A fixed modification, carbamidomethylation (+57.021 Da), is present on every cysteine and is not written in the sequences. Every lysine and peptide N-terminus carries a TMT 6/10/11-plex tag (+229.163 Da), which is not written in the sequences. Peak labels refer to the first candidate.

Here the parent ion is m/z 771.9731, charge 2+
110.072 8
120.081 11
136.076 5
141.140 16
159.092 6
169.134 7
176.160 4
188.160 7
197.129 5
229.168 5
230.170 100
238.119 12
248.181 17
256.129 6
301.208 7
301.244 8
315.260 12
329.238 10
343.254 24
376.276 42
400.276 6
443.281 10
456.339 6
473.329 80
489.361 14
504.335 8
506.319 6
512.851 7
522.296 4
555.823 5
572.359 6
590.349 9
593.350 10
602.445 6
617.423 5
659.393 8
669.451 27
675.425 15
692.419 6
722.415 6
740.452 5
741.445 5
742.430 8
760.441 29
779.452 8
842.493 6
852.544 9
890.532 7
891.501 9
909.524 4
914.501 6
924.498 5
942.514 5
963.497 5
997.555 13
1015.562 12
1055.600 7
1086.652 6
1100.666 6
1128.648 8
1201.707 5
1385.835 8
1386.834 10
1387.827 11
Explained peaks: 376.276 is y1 +K; 504.335 is y2 +Q; 617.423 is y3 +I; 890.532 is y5 +SW; 1100.666 is y7 +PL; 329.238 is b1 +V; 443.281 is b2 +N; 740.452 is b5 +PLS; 301.244 is a1; 159.092 is imm(W); 230.170 is whole tag
Ranked matches:
1) VNPLSWIQK (prob. 90%)
Chemical formula: C67[13C]8H121N15[15N]2O17 | Monoisotopic mass: 1541.9335 Da | Precursor error: -1.2 ppm | Bond coverage: 7 of 8 | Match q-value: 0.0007 | Protein: Disco-interacting protein 2 homolog C (DIP2C, Q9Y2E4) | Neutral mass: 1541.932 Da | Residues whose order the peaks leave open: P3-L4

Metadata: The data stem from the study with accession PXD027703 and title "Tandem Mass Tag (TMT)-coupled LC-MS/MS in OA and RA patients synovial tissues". Sample: Homo sapiens. Recorded for this sample: run type: fraction series; material: synovial tissue; mixed groups: rheumatoid arthritis pools and osteoarthritis pools; extract: high pH reversed-phase peptide fraction. The sample was digested using trypsin. Data were collected with HCD fragmentation on Q Exactive.